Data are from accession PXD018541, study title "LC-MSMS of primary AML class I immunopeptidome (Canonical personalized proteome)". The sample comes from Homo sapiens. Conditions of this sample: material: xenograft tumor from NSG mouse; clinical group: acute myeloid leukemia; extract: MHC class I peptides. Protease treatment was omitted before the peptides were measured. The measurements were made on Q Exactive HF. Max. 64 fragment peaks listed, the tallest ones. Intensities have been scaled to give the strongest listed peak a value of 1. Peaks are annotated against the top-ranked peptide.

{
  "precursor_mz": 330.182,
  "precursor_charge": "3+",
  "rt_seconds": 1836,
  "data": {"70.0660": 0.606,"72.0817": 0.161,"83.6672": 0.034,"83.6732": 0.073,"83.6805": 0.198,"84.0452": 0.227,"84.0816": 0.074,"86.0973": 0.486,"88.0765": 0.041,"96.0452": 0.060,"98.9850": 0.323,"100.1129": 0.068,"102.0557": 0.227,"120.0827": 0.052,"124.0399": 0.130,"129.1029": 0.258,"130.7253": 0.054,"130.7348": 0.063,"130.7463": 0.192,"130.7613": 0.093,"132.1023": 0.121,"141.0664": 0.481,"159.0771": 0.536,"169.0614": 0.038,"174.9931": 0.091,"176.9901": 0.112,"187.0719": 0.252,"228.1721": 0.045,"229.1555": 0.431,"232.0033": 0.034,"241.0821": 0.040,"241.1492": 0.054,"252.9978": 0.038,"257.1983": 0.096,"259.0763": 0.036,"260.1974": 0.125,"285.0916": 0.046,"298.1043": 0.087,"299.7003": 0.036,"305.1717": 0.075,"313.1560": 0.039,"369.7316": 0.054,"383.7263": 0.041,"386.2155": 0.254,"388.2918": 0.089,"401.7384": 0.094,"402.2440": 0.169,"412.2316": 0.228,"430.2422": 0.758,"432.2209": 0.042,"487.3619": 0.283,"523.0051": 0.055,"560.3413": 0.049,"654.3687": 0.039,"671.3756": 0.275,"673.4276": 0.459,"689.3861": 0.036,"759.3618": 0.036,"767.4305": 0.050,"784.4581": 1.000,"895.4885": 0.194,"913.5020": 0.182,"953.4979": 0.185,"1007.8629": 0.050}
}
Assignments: y1+ (132.1023) | y2+ (260.1974) | y3+ (388.2918) | y4+ (487.3619) | y6+ (673.4276) | y7++ (401.7384) | b2+ (187.0719) | y5-H2O++ (299.7003) | y7-H2O+ (784.4581) | y8-H2O+ (913.5020) | b2-H2O+ (169.0614) | b3-H2O+ (298.1043) | a2+ (159.0771) | immonium V (72.0817) | immonium E-H2O (84.0452) | immonium K-NH3 (84.0816) | immonium L/I (86.0973) | immonium E (102.0557)
Candidate sequences: {"GEEGEVKKL": 0.99}
Mods: none; Molecular formula: C42H73N11O16; Explained intensity: 41%; Bond coverage: 6 of 8; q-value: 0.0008; Protein match: Protein SCAF11 (SCAF11, Q99590); Location: 487-495; Organism: Homo sapiens; Order not shown by the fragments: G1-E2, G4-E5